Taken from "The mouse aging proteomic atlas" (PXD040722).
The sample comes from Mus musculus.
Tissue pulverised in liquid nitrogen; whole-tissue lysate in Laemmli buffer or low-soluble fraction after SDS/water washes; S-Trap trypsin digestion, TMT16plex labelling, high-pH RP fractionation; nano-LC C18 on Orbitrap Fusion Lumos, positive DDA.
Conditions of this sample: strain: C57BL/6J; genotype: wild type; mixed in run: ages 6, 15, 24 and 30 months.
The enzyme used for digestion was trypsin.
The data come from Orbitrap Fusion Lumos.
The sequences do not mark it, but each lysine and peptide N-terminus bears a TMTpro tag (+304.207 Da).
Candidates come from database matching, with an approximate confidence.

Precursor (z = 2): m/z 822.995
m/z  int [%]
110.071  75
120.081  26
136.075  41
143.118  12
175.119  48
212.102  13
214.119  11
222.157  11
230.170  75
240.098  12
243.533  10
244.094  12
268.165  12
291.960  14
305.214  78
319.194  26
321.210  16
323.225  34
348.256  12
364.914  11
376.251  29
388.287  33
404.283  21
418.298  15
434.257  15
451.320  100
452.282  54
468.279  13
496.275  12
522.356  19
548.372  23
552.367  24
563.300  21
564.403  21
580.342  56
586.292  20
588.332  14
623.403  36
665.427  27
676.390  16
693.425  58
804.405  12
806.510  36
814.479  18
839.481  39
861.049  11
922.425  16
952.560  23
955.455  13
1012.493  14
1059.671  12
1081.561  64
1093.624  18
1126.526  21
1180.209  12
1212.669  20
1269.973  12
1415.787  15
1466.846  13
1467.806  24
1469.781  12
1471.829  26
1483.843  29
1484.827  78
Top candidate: FQIISEATK
Probability correct: 99%
Competing matches: -
Modified residues: only the fixed ones
Molecular formula: C63[13C]14H127N13[15N]4O21
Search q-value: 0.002
Source protein: Neutral alpha-glucosidase C (Ganc, Q8BVW0)
Order not shown by the fragments: S5-E6
Peak identities:
m/z 120.081: immonium F
m/z 305.214: tag ion
m/z 451.320: y1
m/z 452.282: b1
m/z 552.367: y2
m/z 580.342: b2
m/z 623.403: y3
m/z 665.427: a3
m/z 693.425: b3
m/z 806.510: b4
m/z 814.479: precursor-NH3++
m/z 839.481: y5
m/z 952.560: y6
m/z 1093.624: b7